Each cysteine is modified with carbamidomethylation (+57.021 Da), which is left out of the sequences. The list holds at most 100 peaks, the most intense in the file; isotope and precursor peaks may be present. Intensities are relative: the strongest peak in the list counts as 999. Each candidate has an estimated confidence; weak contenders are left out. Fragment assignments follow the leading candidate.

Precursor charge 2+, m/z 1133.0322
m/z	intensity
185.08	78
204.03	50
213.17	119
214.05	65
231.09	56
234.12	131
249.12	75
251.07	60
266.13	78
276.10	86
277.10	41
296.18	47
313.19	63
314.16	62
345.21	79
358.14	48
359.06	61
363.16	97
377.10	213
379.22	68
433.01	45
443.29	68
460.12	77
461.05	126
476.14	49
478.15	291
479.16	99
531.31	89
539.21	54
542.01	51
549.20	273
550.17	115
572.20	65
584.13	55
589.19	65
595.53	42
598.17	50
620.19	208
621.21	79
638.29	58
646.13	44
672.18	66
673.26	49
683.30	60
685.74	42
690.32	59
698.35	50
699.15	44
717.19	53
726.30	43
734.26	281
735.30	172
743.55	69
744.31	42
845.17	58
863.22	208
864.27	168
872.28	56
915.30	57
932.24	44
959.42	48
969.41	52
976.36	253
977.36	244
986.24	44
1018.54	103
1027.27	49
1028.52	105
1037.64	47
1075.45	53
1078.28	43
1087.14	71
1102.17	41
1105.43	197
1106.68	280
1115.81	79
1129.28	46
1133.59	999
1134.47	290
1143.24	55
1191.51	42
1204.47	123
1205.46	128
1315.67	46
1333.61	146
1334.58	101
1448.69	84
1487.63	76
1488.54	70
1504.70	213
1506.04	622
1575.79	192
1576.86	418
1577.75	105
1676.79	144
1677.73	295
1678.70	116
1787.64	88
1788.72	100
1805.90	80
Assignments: 234.12 -> y2; 363.16 -> y3; 478.15 -> y4; 549.20 -> y5; 620.19 -> y6; 734.26 -> y7; 863.22 -> y8; 976.36 -> y9; 1105.43 -> y10; 1204.47 -> y11; 1333.61 -> y12; 1504.70 -> y14; 1575.79 -> y15; 1676.79 -> y16; 213.17 -> b2; 314.16 -> b3; 589.19 -> b5; 690.32 -> b6; 932.24 -> b9; 345.21 -> y3-H2O; 460.12 -> y4-H2O; 717.19 -> y7-NH3; 959.42 -> y9-NH3; 1315.67 -> y12-H2O; 1487.63 -> y14-NH3; 296.18 -> b3-H2O; 443.29 -> b4-H2O; 572.20 -> b5-NH3; 672.18 -> b6-H2O; 915.30 -> b9-NH3; 185.08 -> a2; 461.05 -> b4 or y4-NH3; 1787.64 -> b17 or y17-NH3; 479.16 -> y4 13C; 550.17 -> y5 13C; 621.21 -> y6 13C; 735.30 -> y7 13C; 1334.58 -> y12 13C; 1488.54 -> y14-NH3 13C
Ranked matches:
- LVTM[Oxidation]QTAGNEVELENAADESK, probability 0.99
Modified residues: oxidation on M4; Theoretical neutral mass: 2264.0478 Da; Mass error: +0.9 ppm; Intensity explained: 41%; Cleavages seen: 16 of 20; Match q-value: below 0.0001; Protein match: ATP-dependent translocase ABCB1 (ABCB1, P08183); Residues: 625-645

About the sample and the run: Organisms in this study: Homo sapiens and Human coronavirus OC43. Recorded for this sample: strain: HEK293; material: cells. Peptides were produced with trypsin as the protease. Acquisition details: instrument Orbitrap Fusion Lumos, fragmentation HCD. Fragment masses are of low resolution, good to about 0.5 m/z.